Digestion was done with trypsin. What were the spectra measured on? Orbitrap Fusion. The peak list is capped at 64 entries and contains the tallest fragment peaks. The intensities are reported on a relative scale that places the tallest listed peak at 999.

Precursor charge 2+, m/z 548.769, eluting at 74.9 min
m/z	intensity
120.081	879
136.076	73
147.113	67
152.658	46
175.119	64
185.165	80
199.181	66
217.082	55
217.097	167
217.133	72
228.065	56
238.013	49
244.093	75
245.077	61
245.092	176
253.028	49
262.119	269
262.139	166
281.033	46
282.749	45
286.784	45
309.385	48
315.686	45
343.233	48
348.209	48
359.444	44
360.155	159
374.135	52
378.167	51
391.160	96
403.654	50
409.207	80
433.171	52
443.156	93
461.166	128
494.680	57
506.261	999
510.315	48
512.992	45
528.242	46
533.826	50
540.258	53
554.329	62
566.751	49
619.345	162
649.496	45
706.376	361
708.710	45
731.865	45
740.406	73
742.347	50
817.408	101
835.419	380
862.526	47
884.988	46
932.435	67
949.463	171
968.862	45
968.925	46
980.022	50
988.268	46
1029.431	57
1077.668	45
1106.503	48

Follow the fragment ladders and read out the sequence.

The precursor sits at m/z 548.769 with charge 2+, so the neutral mass is 1095.523 Da.

From the C-terminus, the y series, with water plus one proton (19.018) as its origin:
y1 147.113: +128.095 = K
y2 262.139: +115.026 = D
y3 409.207: +147.068 = F
y4 506.261: +97.054 = P
y5 619.345: +113.084 = L/I
y6 706.376: +87.031 = S
y7 835.419: +129.043 = E
y8 949.463: +114.044 = N
From the final y ion to the full peptide (MH+): 147.07 = F

b ladder, starting at 1.007 for a proton, read from the N-terminus:
b2 262.119: +261.112 = perhaps F + N (order unknown)
b3 391.160: +129.041 = E

The peptide assignment is FNESLPFDK, for which the calculated mass is 1095.524 Da. The masses do not tell L from I, so that choice is not read from the ladders.

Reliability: 99%
Peak identities:
mz,ion
120.081,imm F
147.113,y1
217.082,internal ES
244.093,internal NE
245.092,b2-NH3
262.119,b2
262.139,y2
360.155,internal PFD
374.135,b3-NH3
391.160,b3
409.207,y3
461.166,b4-NH3
506.261,y4
540.258,precursor-NH3^2
619.345,y5
706.376,y6
817.408,y7-H2O
835.419,y7
932.435,y8-NH3
949.463,y8